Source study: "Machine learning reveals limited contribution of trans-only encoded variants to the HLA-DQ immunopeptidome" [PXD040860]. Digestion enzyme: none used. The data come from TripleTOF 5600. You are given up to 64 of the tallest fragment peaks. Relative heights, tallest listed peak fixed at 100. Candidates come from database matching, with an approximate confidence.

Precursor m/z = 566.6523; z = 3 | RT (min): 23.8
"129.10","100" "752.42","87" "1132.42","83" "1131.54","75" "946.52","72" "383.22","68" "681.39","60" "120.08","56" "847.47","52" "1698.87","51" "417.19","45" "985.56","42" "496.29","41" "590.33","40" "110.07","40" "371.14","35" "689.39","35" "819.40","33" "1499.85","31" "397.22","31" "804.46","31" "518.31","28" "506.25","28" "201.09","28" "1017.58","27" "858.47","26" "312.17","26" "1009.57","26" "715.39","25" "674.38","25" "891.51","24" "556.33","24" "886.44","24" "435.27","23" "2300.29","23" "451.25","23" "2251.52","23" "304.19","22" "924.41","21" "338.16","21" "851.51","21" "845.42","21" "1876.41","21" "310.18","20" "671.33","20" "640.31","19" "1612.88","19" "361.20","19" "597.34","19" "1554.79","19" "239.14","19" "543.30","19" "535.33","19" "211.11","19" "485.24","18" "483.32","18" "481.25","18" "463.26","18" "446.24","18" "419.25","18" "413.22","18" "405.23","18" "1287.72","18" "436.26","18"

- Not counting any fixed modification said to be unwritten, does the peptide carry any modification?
  No modifications to list.

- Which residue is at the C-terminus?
  Arginine, symbol R.

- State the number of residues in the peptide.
  The peptide is 16 residues long.

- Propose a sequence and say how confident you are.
  SFQKVVTGVANALAHR [confident, 99%]

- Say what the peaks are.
  312.17 -> y2, 383.22 -> y3, 496.29 -> y4, 681.39 -> y6, 752.42 -> y7, 1009.57 -> y10, 590.33 -> b5, 689.39 -> b6, 847.47 -> b8, 946.52 -> b9, 1017.58 -> b10, 446.24 -> y9-NH3^2, 110.07 -> H immonium, 120.08 -> F immonium

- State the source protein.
  Hemoglobin fetal subunit beta (P02081, Bos taurus), residues 128 to 143.

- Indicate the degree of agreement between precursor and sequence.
  The computed m/z is 566.6530; the error is therefore -1.3 ppm.

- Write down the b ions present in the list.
  b5, b6, b8, b9 and b10.

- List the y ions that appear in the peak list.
  y2, y3, y4, y6, y7 and y10.